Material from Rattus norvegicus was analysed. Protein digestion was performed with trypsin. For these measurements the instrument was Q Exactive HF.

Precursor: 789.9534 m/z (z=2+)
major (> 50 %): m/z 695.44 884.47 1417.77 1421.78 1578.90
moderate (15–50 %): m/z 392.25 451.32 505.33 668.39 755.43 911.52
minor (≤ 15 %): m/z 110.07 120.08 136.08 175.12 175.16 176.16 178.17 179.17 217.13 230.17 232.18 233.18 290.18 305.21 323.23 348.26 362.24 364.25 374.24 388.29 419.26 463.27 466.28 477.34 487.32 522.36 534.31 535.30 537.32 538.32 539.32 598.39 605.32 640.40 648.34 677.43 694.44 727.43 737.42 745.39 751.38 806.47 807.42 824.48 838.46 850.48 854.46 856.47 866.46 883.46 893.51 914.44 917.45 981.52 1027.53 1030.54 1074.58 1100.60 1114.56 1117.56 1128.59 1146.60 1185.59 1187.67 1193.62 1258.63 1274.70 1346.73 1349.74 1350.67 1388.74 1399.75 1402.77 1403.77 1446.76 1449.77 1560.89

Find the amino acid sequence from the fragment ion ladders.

The neutral mass calculated from the precursor m/z 789.9534 and charge 2+ is 1577.892 Da.

y fragments, read from the C-terminus, starting with one water and one proton (19.018):
y1 451.32: +432.30 = K(+304.21)
y2 598.39: +147.07 = F
y3 695.44: +97.05 = P
y4 824.48: +129.04 = E
y5 911.52: +87.04 = S
y6 1074.58: +163.06 = Y
y7 1187.67: +113.09 = L/I
Beyond the last y ion, up to the whole peptide (MH+): 391.23 = S with the terminal +304.21

b ladder, starting at 1.007 for a proton, read from the N-terminus:
b1 392.25: +391.24 = S with the terminal +304.21
b2 505.33: +113.08 = L/I
b3 668.39: +163.06 = Y
b4 755.43: +87.04 = S
b5 884.47: +129.04 = E
b6 981.52: +97.05 = P
b7 1128.59: +147.07 = F
From the final b ion to the whole peptide (MH+ minus water): 432.30 = K(+304.21)

Answer: the peptide is [TMTpro]-SLYSEPFK[TMTpro], with calculated mass 1577.895 Da. Telling L from I takes more than these masses.

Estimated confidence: 0.99
Assignments:
parent: 1578.90
y3: 695.44
b5: 884.47
y1: 451.32
b3: 668.39
b1: 392.25
b4: 755.43
y5: 911.52
b2: 505.33
a5: 856.47
y6: 1074.58
cleaved tag: 305.21
b5-H2O: 866.46
y4: 824.48
b7: 1128.59
a3: 640.40
y7: 1187.67
y4-H2O: 806.47
a2: 477.34
b6: 981.52
y2: 598.39
a7: 1100.60
b4-H2O: 737.42
b2-H2O: 487.32
a1: 364.25
a4: 727.43
immonium F: 120.08
immonium Y: 136.08
y5-H2O: 893.51
y3-H2O: 677.43